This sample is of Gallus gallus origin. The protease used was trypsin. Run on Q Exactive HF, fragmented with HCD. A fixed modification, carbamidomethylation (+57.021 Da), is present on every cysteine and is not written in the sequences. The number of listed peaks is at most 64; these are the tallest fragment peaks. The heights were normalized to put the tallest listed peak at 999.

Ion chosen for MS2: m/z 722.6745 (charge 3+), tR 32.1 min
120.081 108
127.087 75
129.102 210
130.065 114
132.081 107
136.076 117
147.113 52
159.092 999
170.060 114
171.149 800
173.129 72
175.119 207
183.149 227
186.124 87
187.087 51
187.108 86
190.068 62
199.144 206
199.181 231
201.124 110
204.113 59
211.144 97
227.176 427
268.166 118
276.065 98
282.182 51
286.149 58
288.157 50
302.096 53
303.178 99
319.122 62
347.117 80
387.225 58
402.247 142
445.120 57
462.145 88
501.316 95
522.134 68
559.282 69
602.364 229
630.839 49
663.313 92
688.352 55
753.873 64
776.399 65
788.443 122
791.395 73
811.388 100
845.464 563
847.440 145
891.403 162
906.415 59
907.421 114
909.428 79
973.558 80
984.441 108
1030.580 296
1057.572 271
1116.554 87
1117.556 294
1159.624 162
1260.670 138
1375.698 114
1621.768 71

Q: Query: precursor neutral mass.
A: Applying (m/z − 1.00728) × 3 yields 2165.002 Da.

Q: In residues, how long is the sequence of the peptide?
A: The peptide is 18 residues long.

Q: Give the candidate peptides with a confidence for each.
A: VVWCDMDTEGKGWTVVQR, 0.99

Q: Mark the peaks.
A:
ion	m/z
imm(W)	159.092
a(2)	171.149
int TV-28	173.129
y(1)	175.119
int GK	186.124
b(2)	199.144
int TV	201.124
int CD	276.065
y(2)-17	286.149
y(2)	303.178
int WC-28	319.122
int WC	347.117
y(3)	402.247
int WCD	462.145
y(4)	501.316
int CDMD	522.134
y(5)	602.364
y(11)^2	630.839
y(12)^2	688.352
y(13)^2	753.873
y(6)	788.443
y(14)^2	811.388
y(7)	845.464
y(15)^2	891.403
y(8)	973.558
y(16)^2	984.441
y(9)	1030.580
y(10)	1159.624
y(11)	1260.670
y(12)	1375.698
y(14)	1621.768

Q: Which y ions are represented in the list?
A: y1, y2, y3, y4, y5, y6, y7, y8, y9, y10, y11, y12, y13, y14, y15 and y16.

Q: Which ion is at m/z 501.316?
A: mz=501.316; ion=y(4); description=the last 4 residues (VVQR), charge 1+

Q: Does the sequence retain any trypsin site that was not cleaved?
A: The number of missed sites is 1: after K11.